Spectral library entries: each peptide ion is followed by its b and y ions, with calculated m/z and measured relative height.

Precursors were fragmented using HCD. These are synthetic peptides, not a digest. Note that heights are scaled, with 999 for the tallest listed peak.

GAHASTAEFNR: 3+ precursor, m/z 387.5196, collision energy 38
129.0659 20 b2
175.1190 769 y1
218.6188 30 y3++
266.1248 999 b3
289.1619 519 y2
337.1619 470 b4
424.1939 110 b5
436.2303 769 y3
525.2416 70 b6
565.2729 330 y4
596.2787 20 b7
636.3100 60 y5

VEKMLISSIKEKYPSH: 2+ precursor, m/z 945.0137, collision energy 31
156.0768 999 y1
229.1183 120 b2
243.1088 140 y2
340.1616 509 y3
357.2133 150 b3
488.2537 200 b4
503.2249 180 y4
601.3378 260 b5
714.4219 100 b6
760.3624 100 y6
766.9107 90 y13++
823.9630 90 b14++
830.9582 200 y14++
888.4574 140 y7
1088.5735 120 y9
1175.6055 380 y10
1288.6896 200 y11
1401.7737 120 y12
1532.8141 90 y13
1549.8658 220 b13

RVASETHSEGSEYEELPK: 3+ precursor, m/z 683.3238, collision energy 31
147.1128 160 y1
244.1656 999 y2
357.2496 150 y3
391.2012 250 b7++
434.7172 290 b8++
486.2922 100 y4
499.2385 210 b9++
527.7493 110 b10++
543.2885 290 b5
571.2653 120 b11++
635.7866 370 b12++
644.3362 400 b6
702.8175 100 y12++
717.3182 230 b13++
753.3414 40 y13++
778.3981 100 y6
781.3951 140 b7
781.8395 490 b14++
846.3608 729 b15++
902.9028 140 b16++
994.4728 50 y8
1051.4943 180 y9
1180.5369 150 y10
1267.5688 190 y11
1270.5658 30 b12

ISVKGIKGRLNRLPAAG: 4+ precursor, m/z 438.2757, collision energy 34
147.0764 40 y2
201.1234 30 b2
315.1663 30 y4
441.6175 30 b12+++
484.3037 360 y14+++
485.3082 20 b5
511.6631 10 b14+++
512.8041 80 y10++
517.3265 80 y15+++
535.3422 30 b15+++
546.3372 509 y16+++
576.8516 140 y11++
633.3937 80 y12++
661.9044 999 y13++
725.9519 659 y14++
811.4785 10 y8

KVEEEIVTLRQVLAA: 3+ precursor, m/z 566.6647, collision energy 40
161.0921 883 y2
228.1707 147 b2
274.1761 21 y3
357.2133 137 b3
486.2558 105 b4
599.3455 526 b10++
615.2985 420 b5
657.4042 74 y6
663.3748 999 b11++
712.9090 337 b12++
728.3825 452 b6
769.4510 53 b13++
770.4883 84 y7
827.4509 116 b7
871.5359 242 y8
928.4986 32 b8
1041.5826 53 b9
1197.6837 168 b10
1325.7423 42 b11

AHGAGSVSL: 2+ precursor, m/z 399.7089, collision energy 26
110.0706 20 immonium H
132.1019 619 y1
209.1033 160 b2
219.1339 999 y2
266.1248 60 b3
290.6455 10 b7++
334.1616 100 b8++
337.1619 70 b4
394.1833 80 b5
481.2154 230 b6
580.2838 290 b7
667.3158 190 b8

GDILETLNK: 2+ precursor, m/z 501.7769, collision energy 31
147.1128 90 y1
173.0557 100 b2
261.1557 320 y2
286.1397 370 b3
359.2107 10 y6++
374.2398 130 y3
399.2238 30 b4
415.7527 20 y7++
475.2875 350 y4
604.3301 809 y5
717.4141 999 y6
830.4982 120 y7

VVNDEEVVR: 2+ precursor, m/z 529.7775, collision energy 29
175.1190 50 y1
199.1441 230 b2
274.1874 30 y2
313.1870 20 b3
373.2558 50 y3
430.7090 20 y7++
480.2433 20 y8++
502.2984 90 y4
631.3409 140 y5
746.3679 170 y6
860.4108 999 y7
959.4792 120 y8